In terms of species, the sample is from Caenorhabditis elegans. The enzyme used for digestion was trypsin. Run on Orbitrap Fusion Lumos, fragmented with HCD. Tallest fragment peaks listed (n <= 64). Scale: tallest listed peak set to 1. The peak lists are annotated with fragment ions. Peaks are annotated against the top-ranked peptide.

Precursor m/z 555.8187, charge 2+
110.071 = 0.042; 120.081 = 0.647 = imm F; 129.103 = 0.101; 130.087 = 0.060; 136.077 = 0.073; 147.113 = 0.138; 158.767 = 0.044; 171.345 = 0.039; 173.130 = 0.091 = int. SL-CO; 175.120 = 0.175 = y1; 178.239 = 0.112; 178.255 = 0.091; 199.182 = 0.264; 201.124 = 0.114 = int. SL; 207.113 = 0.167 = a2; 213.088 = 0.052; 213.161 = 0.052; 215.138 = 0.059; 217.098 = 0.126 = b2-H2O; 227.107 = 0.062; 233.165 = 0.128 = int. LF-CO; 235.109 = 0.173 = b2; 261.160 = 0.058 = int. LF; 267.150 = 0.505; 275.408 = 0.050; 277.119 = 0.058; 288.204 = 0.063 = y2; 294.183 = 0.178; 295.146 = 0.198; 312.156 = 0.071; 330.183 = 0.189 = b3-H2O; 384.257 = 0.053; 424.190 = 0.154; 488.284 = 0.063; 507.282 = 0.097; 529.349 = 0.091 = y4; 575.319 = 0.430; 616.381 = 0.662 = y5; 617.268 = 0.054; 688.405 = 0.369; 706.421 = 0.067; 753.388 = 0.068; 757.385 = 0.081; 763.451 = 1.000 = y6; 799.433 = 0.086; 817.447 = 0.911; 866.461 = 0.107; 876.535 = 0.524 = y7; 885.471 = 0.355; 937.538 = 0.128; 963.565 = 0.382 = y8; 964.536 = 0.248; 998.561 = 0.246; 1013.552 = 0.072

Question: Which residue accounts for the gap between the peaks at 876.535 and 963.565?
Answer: The separation is 87.030, consistent with serine (S) at residue mass 87.032.

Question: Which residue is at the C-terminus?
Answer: Arginine, symbol R.

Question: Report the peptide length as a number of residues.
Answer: It has 9 residues.

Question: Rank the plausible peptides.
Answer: FSLFSQIIR, near certain

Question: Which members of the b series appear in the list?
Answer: b2.

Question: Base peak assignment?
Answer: The signal at m/z 763.451 is annotated y6: the last 6 residues (FSQIIR), charge 1+.